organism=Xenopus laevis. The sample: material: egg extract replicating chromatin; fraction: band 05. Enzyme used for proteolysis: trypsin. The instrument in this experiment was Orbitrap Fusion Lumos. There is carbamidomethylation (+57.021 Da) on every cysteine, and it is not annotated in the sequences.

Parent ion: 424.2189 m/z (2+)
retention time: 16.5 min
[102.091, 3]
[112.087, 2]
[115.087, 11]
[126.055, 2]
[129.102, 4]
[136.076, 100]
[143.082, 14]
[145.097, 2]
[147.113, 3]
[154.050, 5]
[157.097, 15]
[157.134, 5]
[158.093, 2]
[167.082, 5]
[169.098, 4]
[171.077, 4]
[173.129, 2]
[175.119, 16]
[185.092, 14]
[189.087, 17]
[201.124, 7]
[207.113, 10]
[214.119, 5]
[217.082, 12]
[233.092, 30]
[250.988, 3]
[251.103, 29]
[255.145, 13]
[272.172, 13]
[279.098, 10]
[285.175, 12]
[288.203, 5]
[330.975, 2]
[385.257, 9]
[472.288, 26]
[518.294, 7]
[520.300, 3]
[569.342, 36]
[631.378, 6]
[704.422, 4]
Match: YDPSLPR
ID confidence: very strong, 98%
Modified residues: none | Precursor error: -0.4 ppm | Explained intensity: 66% | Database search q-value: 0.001 | Protein match: Nucleoporin NUP188 (nup188.S, A0A1L8F1N1) | Species: Xenopus laevis | Order not shown by the fragments: Y1-D2
Fragment matches:
[102.091, 3] ?
[112.087, 2] imm. R-NH3
[115.087, 11] ?
[126.055, 2] ?
[129.102, 4] ?
[136.076, 100] imm. Y
[143.082, 14] ?
[145.097, 2] ?
[147.113, 3] ?
[154.050, 5] ?
[157.097, 15] int. PS-CO
[157.134, 5] ?
[158.093, 2] y1-NH3
[167.082, 5] int. PS-H2O
[169.098, 4] ?
[171.077, 4] ?
[173.129, 2] int. SL-CO
[175.119, 16] y1
[185.092, 14] int. PS
[189.087, 17] ?
[201.124, 7] int. SL
[207.113, 10] ?
[214.119, 5] ?
[217.082, 12] ?
[233.092, 30] ?
[250.988, 3] ?
[251.103, 29] a2
[255.145, 13] y2-NH3
[272.172, 13] y2
[279.098, 10] b2
[285.175, 12] y5²⁺
[288.203, 5] ?
[330.975, 2] ?
[385.257, 9] y3
[472.288, 26] y4
[518.294, 7] ?
[520.300, 3] ?
[569.342, 36] y5
[631.378, 6] ?
[704.422, 4] ?